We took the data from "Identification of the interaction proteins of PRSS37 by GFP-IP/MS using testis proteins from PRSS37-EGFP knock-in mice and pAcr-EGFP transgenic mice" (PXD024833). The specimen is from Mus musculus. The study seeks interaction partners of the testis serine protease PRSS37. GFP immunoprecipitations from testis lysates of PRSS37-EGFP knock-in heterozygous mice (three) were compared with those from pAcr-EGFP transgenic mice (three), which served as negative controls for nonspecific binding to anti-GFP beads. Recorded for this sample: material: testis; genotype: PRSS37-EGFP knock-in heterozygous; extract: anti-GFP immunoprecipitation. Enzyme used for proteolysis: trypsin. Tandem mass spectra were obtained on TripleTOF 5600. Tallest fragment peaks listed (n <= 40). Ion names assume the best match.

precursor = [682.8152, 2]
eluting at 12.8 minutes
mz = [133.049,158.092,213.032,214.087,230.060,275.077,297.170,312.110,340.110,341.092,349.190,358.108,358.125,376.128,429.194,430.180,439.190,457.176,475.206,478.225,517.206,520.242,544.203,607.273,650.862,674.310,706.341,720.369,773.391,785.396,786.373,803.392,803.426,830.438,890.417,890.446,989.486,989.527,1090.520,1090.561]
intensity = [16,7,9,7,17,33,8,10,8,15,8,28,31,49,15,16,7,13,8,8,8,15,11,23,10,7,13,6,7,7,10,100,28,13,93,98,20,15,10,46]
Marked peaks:
y5 520.242
y6 607.273
y7 706.341
y8 803.392
y9 890.446
y10 989.486
y11 1090.561
b2 275.077
b3 376.128
b4 475.206
y1-NH3 158.092
y8-H2O 785.396
y8-NH3 786.373
b3-H2O 358.108
b4-H2O 457.176
b5-H2O 544.203
prec-NH3(2+) 674.310
Rank 1: C[Carbamidomethyl]NTVSPVSGNSSR
Estimated probability: 0.99
Modified residues: carbamidomethylation on C1
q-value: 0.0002
Protein: Spindle and centriole-associated protein 1 (Spice1, Q8C804)
Position in protein: 801-813
Organism: Mus musculus
Measured neutral mass: 1363.616 Da
Residues whose order the peaks leave open: C1-N2, G9-R13